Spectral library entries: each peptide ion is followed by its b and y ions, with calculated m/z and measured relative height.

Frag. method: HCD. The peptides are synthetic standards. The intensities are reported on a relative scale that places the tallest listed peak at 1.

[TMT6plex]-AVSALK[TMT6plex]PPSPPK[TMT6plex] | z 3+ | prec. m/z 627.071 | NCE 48
376.276		1.000 y1
570.381		0.980 y3
473.328		0.870 y2
558.345		0.770 b4
301.207		0.750 b1
487.308		0.650 b3
400.276		0.460 b2
671.429		0.360 b5
514.847		0.290 b6^2+
657.413		0.240 y4
851.519		0.240 y6
285.694		0.200 y3^2+
754.466		0.140 y5
426.263		0.050 y6^2+
237.168		0.030 y2^2+
563.373		0.020 b7^2+
655.416		0.020 b9^2+
1028.687		0.020 b6

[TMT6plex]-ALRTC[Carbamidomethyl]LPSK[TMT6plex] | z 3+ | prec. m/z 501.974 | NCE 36
560.361		1.000 y3
463.308		0.240 y2
280.684		0.220 y3^2+
376.276		0.190 y1
416.239		0.140 b5^2+
285.700		0.090 b3^2+
472.781		0.090 b6^2+
414.291		0.070 b2
301.207		0.060 b1
336.224		0.050 b4^2+
602.358		0.050 y8^2+
934.523		0.050 y6
944.555		0.050 b6
521.307		0.040 b7^2+
564.823		0.040 b8^2+
833.475		0.040 y5
671.440		0.020 b4
831.471		0.020 b5
337.226		0.010 y4^2+
417.241		0.010 y5^2+
545.816		0.010 y7^2+
570.393		0.010 b3
1128.640		0.010 b8

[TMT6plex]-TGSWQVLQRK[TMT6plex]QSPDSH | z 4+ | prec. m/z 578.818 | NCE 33
690.721		1.000 b14^3+
156.077		0.467 y1
719.732		0.333 b15^3+
243.109		0.244 y2
475.271		0.111 b3
661.351		0.078 b4
762.428		0.067 y11^2+
789.409		0.067 b5
620.028		0.056 b12^3+
712.894		0.056 y10^2+
455.188		0.044 y4
826.458		0.044 y12^2+
548.331		0.022 b10^3+
652.379		0.022 b13^3+
656.352		0.022 y9^2+
888.478		0.022 b6
1001.562		0.022 b7
331.218		0.011 b1
388.239		0.011 b2
643.364		0.011 b9^2+

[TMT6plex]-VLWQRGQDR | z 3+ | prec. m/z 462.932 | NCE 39
175.119		1.000 y1
442.323		0.560 b2
329.239		0.520 b1
475.226		0.260 y4
606.838		0.180 b8^2+
529.778		0.090 y8^2+
628.402		0.080 b3
456.784		0.060 b5^2+
290.146		0.050 y2
316.167		0.040 y5^2+
473.236		0.040 y7^2+
549.325		0.040 b7^2+
418.204		0.030 y3
380.196		0.020 y6^2+
485.295		0.020 b6^2+
756.461		0.020 b4
1058.549		0.010 y8

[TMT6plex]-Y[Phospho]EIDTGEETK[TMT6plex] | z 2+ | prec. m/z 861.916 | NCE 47
473.200		1.000 b1
602.242		0.920 b2
830.353		0.580 b4
376.276		0.570 y1
477.323		0.510 y2
715.327		0.190 b3
606.366		0.170 y3
893.478		0.150 y6
792.430		0.130 y5
735.409		0.070 y4
1117.465		0.060 b7
988.423		0.050 b6
1008.505		0.050 y7
931.401		0.040 b5

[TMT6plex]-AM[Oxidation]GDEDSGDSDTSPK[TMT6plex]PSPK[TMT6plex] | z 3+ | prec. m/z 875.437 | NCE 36
657.413		1.000 y4
556.366		0.770 y6^2+
650.405		0.680 y8^2+
473.328		0.650 y2
751.435		0.370 y10^2+
880.975		0.260 y13^2+
599.882		0.240 y7^2+
301.207		0.220 b1
1111.724		0.180 y6
864.361		0.110 b6
1003.010		0.110 y15^2+
984.449		0.100 b15^2+
560.361		0.090 y3
620.291		0.090 b4
1123.441		0.090 b9
376.276		0.080 y1
837.459		0.080 y12^2+
1089.034		0.080 y17^2+
1325.500		0.070 b11
707.919		0.060 y9^2+
1014.671		0.060 y5
448.243		0.050 b2
507.839		0.040 y5^2+
749.334		0.040 b5
1198.756		0.040 y7
808.948		0.030 y11^2+
1076.491		0.030 b17^2+
1299.804		0.030 y8
951.393		0.020 b7
1513.580		0.020 b13
505.264		0.010 b3
1008.414		0.010 b8
1125.018		0.010 b18^2+
1162.552		0.010 y18^2+
1426.548		0.010 b12
1501.863		0.010 y10

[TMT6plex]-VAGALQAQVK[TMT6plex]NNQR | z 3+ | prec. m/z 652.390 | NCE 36
528.334		1.000 b4
175.119		0.806 y1
329.239		0.722 b1
641.418		0.639 b5
400.276		0.306 b2
769.477		0.306 b6
891.025		0.278 b13^2+
457.297		0.222 b3
778.447		0.167 y12^2+
813.966		0.167 y13^2+
840.514		0.167 b7
888.521		0.167 y5
531.263		0.139 y4
987.590		0.139 y6
1115.648		0.139 y7
1186.685		0.139 y8
303.178		0.111 y2
714.418		0.111 y10^2+
968.573		0.111 b8
417.220		0.083 y3
593.846		0.083 y8^2+
712.953		0.083 b10^2+
1314.744		0.083 y9
494.298		0.056 y6^2+
558.328		0.056 y7^2+
657.876		0.056 y9^2+
749.936		0.056 y11^2+
444.764		0.028 y5^2+

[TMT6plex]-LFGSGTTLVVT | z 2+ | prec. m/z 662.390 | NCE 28
1006.577		1.000 b8
1105.646		0.737 b9
893.493		0.702 b7
219.134		0.438 y2
792.445		0.105 b6
120.066		0.053 y1
634.376		0.053 b4
318.202		0.035 y3
490.323		0.035 b2
691.398		0.035 b5
343.254		0.018 b1

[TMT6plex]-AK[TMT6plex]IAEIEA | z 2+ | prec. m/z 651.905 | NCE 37
486.318		1.000 b5^2+
542.860		0.270 b6^2+
607.381		0.250 b7^2+
421.797		0.200 b4^2+
301.207		0.040 b1
971.629		0.040 b5
219.098		0.020 y2
658.465		0.020 b2
332.182		0.010 y3
771.549		0.010 b3
842.586		0.010 b4
1002.603		0.010 y7

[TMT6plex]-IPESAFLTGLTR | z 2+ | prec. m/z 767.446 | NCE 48
343.254		1.000 b1
175.119		0.910 y1
727.419		0.240 b5
446.272		0.190 y4
276.167		0.180 y2
1191.637		0.180 y11
656.382		0.140 b4
547.320		0.120 y5
965.541		0.120 y9
874.487		0.110 b6
569.350		0.080 b3
660.404		0.070 y6
389.251		0.060 y3
807.472		0.050 y7
878.509		0.040 y8
1094.584		0.040 y10
440.307		0.020 b2
987.571		0.010 b7

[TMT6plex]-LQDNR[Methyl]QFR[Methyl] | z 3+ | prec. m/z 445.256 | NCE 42
374.714		1.000 y5^2+
189.135		0.970 y1
586.340		0.730 b3
343.254		0.600 b1
464.262		0.530 y3
336.203		0.390 y2
471.313		0.380 b2
435.753		0.090 b5^2+
432.228		0.060 y6^2+
496.257		0.050 y7^2+
317.693		0.030 y4^2+

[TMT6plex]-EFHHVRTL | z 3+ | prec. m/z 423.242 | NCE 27
313.193		1.000 y5^2+
643.340		0.540 b3
488.319		0.510 y4
506.281		0.390 b2
625.378		0.370 y5
359.213		0.200 b1
390.703		0.150 b4^2+
322.174		0.110 b3^2+
389.251		0.090 y3
455.256		0.050 y7^2+
381.722		0.040 y6^2+
132.102		0.030 y1
440.237		0.030 b5^2+
568.812		0.030 b7^2+
233.150		0.020 y2